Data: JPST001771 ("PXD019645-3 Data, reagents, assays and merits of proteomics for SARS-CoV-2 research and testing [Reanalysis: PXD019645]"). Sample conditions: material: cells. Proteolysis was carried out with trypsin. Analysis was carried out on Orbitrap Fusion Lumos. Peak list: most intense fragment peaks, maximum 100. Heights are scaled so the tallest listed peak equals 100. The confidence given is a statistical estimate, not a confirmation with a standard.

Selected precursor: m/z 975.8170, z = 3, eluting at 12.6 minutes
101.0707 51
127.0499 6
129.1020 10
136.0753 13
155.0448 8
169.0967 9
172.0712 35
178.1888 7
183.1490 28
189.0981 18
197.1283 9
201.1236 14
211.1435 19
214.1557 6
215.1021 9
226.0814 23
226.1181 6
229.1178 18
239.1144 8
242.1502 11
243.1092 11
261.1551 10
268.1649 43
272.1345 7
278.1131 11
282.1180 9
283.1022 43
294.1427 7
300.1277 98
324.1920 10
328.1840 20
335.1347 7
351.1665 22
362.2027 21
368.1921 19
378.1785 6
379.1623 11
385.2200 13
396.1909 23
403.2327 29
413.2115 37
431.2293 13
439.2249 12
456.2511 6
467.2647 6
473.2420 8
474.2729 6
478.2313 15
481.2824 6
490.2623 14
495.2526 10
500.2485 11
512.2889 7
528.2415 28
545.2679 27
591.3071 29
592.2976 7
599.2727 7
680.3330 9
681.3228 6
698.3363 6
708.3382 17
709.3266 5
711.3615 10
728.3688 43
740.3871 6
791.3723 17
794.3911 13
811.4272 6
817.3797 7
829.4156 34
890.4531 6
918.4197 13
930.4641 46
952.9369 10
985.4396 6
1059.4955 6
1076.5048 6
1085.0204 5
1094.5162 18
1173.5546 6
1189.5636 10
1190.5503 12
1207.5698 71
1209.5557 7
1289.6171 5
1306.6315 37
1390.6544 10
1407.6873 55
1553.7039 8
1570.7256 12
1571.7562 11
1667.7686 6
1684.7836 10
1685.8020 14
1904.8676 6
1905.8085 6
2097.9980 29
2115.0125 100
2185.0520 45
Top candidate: GNQLVDLAPLGYNYTVNYTTHTQTNK
Conf.: 0.99
Calculated monoisotopic mass: 2924.4305 Da | Precursor error: -0.4 ppm | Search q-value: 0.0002 | Order not fixed by the main ion series: G1-N2, D6-L7, P9-L10, G11-Y12, N17-Y18, N25-K26
Fragment ions:
2115.0125	y18
300.1277	b3
1207.5698	y10
1407.6873	y12
101.0707	imm(Q)
930.4641	y8
283.1022	b3-NH3
728.3688	y6
268.1649	internal PLG
413.2115	b4
1306.6315	y11
172.0712	b2
829.4156	y7
2097.9980	y18-NH3
591.3071	y5
183.1490	internal PL-CO
545.2679	internal PLGYN
396.1909	b4-NH3
362.2027	y3
328.1840	internal LVD
211.1435	internal PL
229.1178	internal DL
708.3382	internal PLGYNY
478.2313	internal NYTV
490.2623	y4
201.1236	internal TV
136.0753	imm(Y)
385.2200	a4
431.2293	internal PLGY
794.3911	b8-NH3
1570.7256	y13
1190.5503	y10-NH3
242.1502	internal QL
379.1623	internal NYT
278.1131	internal YN
243.1092	internal NQ
261.1551	y2
129.1020	y1-H2O
495.2526	b5-NH3
952.9369	y16^2
1189.5636	y10-H2O
1390.6544	y12-NH3
1684.7836	y14
282.1180	b3-H2O
169.0967	internal AP
215.1021	internal VD
1553.7039	y13-NH3
155.0448	b2-NH3
473.2420	y4-NH3
239.1144	internal TH
512.2889	b5
335.1347	internal GYN
272.1345	a3
1076.5048	y9-NH3
811.4272	b8
214.1557	internal QL-CO
1667.7686	y14-NH3
740.3871	b7
1904.8676	y16
1289.6171	y11-NH3
1085.0204	y19-NH3^2